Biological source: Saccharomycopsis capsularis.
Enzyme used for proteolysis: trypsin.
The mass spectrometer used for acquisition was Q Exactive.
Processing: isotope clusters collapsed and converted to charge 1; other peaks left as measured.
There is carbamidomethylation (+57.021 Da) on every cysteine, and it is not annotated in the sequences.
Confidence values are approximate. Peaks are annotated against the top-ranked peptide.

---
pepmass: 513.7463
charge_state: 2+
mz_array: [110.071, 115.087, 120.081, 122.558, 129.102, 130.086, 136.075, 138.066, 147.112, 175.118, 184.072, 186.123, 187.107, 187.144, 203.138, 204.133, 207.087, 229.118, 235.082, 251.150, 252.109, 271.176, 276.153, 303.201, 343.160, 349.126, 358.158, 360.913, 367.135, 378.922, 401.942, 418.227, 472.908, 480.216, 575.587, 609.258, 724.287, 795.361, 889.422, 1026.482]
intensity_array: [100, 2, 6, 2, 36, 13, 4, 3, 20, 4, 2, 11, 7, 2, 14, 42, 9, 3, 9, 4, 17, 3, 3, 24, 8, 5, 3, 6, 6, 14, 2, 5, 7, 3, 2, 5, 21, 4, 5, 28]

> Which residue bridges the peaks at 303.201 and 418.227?
The observed gap, 115.026, agrees with the residue mass of aspartate (D), 115.027.

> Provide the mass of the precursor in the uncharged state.
M = (m/z − 1.00728) × 2 = 1025.478 Da.

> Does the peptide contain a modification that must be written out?
No modifications to list.

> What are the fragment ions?
147.112 y1 +K, 204.133 y2 +G, 303.201 y3 +V, 418.227 y4 +D, 889.422 y8, 252.109 b2 +HN, 367.135 b3 +D, 480.216 b4 +L, 609.258 b5 +E, 724.287 b6 +D, 129.102 y1-18, 130.086 y1-17, 186.123 y2-18, 187.107 y2-17, 235.082 b2-17, 349.126 b3-18, 1026.482 precursor, 229.118 int DL, 343.160 int NDL, 358.158 int DLE, 110.071 Imm-H

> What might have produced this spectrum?
1. HNDLEDVGK | 99%

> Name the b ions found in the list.
b2, b3, b4, b5 and b6.

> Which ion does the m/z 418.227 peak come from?
The peak at m/z 418.227 is y4: the last 4 residues (DVGK), charge 1+.

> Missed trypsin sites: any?
Missed cleavages: none.